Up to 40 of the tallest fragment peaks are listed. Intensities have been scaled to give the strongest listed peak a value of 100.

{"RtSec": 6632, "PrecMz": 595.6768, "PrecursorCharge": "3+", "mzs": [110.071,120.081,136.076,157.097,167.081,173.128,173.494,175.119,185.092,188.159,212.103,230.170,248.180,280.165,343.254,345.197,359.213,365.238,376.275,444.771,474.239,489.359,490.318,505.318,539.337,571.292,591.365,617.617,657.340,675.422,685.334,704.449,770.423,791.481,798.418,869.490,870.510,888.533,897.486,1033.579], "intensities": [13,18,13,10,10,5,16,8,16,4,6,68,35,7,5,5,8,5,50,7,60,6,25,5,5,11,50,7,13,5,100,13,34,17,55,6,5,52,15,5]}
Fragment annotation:
mz,ion
376.28,y1+ +K[TMT6plex]
490.32,y2+ +N
591.37,y3+ +T
704.45,y4+ +I
791.48,y5+ +S
888.53,y6+ +P
444.77,y6++
359.21,b1+ +[TMT6plex]-E
474.24,b2+ +D
571.29,b3+ +P
685.33,b4+ +N
798.42,b5+ +L
897.49,b6+ +V
657.34,a4+
770.42,a5+
869.49,a6+
157.10,internal-PS-CO
167.08,internal-PS-H2O
185.09,internal-PS
212.10,internal-PN
230.17,intact tag
ID: [TMT6plex]-EDPNLVPSITNK[TMT6plex]
Confidence: 99%
Elemental formula: C73[13C]8H135N17[15N]2O25
Mass error: +0.0 ppm
Precursor neutral mass: 1784.009 Da

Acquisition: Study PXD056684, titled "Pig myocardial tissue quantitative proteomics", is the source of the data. The sample originates from Sus scrofa domesticus. Conditions of this sample: strain: Large White; material: myocardial tissue. Proteolysis: trypsin. Spectra were recorded on Orbitrap Fusion using HCD fragmentation.